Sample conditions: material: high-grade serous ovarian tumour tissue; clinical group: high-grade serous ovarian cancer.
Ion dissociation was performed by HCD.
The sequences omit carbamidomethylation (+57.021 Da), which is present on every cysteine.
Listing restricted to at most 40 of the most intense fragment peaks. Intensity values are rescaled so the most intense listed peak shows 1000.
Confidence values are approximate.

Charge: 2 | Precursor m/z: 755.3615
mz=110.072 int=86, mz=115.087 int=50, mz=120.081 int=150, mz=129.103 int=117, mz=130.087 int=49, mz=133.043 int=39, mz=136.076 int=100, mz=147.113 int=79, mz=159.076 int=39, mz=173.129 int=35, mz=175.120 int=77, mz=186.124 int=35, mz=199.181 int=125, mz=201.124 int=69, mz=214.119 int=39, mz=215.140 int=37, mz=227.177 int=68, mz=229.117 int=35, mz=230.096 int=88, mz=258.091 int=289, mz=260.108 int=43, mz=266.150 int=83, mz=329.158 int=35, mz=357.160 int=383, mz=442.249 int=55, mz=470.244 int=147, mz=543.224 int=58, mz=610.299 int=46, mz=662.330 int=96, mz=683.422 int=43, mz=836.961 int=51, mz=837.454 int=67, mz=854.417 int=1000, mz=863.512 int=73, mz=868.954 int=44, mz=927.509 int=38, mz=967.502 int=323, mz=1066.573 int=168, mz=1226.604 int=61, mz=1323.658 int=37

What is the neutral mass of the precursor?
Evaluating 2 × (m/z − 1.00728) gives 1508.708 Da.

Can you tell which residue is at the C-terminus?
Residue: arginine (R).

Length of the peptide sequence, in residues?
A total of 13 residues.

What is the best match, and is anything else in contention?
GEPCVLPFTYNGR
Confidence: confident
Alternative assignments: -

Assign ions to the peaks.
- y_1, 175.120
- y_5, 610.299
- y_7, 854.417
- y_8, 967.502
- y_9, 1066.573
- y_10, 1226.604
- y_11, 1323.658
- y_11²⁺, 662.330
- b_5, 543.224
- y_3-NH3, 329.158
- a_2, 159.076
- PC-CO internal, 230.096
- PC internal, 258.091
- CV internal, 260.108
- PCV internal, 357.160
- PCVL internal, 470.244
- imm(F), 120.081
- imm(C(cam)), 133.043
- imm(Y), 136.076

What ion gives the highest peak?
m/z 854.417 corresponds to y_7, i.e. the last 7 residues (PFTYNGR), charge 1+.

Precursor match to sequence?
By calculation the m/z is 755.3614, which means an error of +0.2 ppm.

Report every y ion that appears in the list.
y1, y5, y7, y8, y9, y10 and y11.